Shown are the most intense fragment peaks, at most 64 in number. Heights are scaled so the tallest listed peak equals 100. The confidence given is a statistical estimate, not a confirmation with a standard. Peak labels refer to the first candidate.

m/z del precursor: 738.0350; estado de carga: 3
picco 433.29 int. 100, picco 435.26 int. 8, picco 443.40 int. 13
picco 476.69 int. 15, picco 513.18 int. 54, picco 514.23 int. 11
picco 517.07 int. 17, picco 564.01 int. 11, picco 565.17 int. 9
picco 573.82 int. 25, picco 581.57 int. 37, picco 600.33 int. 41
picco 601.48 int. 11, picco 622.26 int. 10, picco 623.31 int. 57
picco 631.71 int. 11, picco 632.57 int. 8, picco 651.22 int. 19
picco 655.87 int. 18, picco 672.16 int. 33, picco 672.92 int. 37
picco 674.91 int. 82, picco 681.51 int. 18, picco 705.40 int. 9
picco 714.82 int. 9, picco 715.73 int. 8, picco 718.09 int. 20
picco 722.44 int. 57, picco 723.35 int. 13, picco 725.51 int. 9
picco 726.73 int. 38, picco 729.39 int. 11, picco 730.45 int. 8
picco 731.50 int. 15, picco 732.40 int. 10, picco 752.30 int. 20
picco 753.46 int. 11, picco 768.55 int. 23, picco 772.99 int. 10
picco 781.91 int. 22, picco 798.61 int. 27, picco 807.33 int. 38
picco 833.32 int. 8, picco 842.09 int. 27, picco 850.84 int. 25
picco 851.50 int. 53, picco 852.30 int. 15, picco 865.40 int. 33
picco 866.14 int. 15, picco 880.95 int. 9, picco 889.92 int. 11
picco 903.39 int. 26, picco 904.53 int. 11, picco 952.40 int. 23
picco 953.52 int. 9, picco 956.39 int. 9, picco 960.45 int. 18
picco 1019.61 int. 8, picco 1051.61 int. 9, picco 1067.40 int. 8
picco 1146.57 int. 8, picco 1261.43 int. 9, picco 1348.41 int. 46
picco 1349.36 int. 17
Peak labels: 435.26 y3, 581.57 b7++, 631.71 b8++, 651.22 y5, 681.51 b9++, 752.30 y6, 753.46 y6 isotope, 833.32 y7-H2O, 851.50 y7, 852.30 y7 isotope, 866.14 y14++, 889.92 b13++, 1019.61 b15++, 1051.61 y9
Leading candidate: [TMT6plex]-DHFFQQETVVTSEPYR (secure)
Mods: a TMT 6/10/11-plex tag on the N-terminus
Chemical formula: C97[13C]4H147N24[15N]O31
Calculated monoisotopic mass: 2211.0799 Da
Protein: Sprouty-related, EVH1 domain-containing protein 1 (Spred1, Q924S8)
Organism: Mus musculus
Stretches of unproven order: D1-H2, F3-E7, S12-E13, P14-Y15

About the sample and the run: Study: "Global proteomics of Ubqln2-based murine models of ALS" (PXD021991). Organisms in this study: Homo sapiens and Mus musculus. Enzyme used for proteolysis: trypsin. Fragmentation type: CID. Fragment masses are of low resolution, good to about 0.5 m/z.